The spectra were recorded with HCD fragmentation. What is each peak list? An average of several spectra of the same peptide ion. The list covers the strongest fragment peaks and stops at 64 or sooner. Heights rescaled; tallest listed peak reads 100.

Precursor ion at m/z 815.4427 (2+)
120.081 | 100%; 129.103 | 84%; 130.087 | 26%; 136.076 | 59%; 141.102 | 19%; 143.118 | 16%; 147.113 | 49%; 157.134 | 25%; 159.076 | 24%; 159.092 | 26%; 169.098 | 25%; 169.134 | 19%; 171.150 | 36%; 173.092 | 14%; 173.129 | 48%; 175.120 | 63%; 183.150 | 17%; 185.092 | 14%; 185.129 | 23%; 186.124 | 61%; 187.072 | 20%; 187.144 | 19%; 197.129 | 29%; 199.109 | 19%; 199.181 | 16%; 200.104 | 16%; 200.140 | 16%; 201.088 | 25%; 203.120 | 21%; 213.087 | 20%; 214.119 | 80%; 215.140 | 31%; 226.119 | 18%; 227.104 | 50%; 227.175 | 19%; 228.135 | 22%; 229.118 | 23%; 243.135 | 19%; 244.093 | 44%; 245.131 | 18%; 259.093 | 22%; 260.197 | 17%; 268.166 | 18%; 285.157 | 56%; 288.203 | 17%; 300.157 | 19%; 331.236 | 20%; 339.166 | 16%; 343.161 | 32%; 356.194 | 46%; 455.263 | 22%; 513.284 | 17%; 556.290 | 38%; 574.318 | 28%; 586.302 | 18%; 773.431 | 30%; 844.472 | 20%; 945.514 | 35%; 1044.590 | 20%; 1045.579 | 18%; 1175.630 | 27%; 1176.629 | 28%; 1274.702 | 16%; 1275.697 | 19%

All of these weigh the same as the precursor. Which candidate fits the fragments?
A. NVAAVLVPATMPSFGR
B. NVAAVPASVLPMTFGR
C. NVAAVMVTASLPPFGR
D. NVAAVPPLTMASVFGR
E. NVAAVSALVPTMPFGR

C

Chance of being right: 99%
Peak assignments:
m/z 120.081: F immonium
m/z 175.120: y1
m/z 186.124: a2
m/z 214.119: b2
m/z 285.157: b3
m/z 339.166: b4-17
m/z 356.194: b4
m/z 455.263: b5
m/z 556.290: y5-17
m/z 586.302: b6
m/z 773.431: y7
m/z 844.472: y8
m/z 945.514: y9
m/z 1044.590: y10
m/z 1045.579: y10 iso1
m/z 1175.630: y11
m/z 1176.629: y11 iso1
m/z 1274.702: y12
m/z 1275.697: y12 iso1